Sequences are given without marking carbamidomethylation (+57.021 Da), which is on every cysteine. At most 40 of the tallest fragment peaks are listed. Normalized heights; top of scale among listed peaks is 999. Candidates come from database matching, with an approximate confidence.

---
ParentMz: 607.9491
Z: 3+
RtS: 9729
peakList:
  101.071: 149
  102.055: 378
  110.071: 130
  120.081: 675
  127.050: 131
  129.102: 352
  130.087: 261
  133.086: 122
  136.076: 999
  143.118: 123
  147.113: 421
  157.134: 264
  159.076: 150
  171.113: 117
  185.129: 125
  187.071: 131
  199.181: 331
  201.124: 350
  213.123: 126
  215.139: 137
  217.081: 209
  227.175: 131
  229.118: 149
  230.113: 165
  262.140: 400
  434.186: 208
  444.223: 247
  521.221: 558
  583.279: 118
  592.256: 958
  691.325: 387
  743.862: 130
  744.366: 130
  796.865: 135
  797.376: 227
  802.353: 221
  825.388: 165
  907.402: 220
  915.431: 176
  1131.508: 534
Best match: GDYFRYLSEVASGDN(deam)K 0.99
Calculated monoisotopic mass: 1820.8217 Da
Precursor error: +2.1 ppm
Organism: Homo sapiens
Precursor neutral mass: 1820.825 Da
Residues the ladder does not order: G1-D2, F4-Y6, S8-E9, G13-D14
Peaks accounted for:
147.11	y(1)
262.14	y(2)
434.19	y(4)
521.22	y(5)
592.26	y(6)
691.33	y(7)
907.40	y(9)
743.86	y(13)++
825.39	y(14)++
802.35	b(6)
915.43	b(7)
1131.51	b(9)
129.10	y(1)-H2O
130.09	y(1)-NH3
143.12	internal VA-CO
159.08	internal AS
171.11	internal VA
201.12	internal LS
217.08	internal SE
229.12	internal EV
102.06	immonium E
120.08	immonium F
136.08	immonium Y
744.37	y(13)++ iso1

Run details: Source species: Homo sapiens. Conditions of this sample: material: colorectal tissue, microdissected cells (FFPE); clinical group: cancer. Protein cleavage by trypsin. Precursor fragmentation: HCD.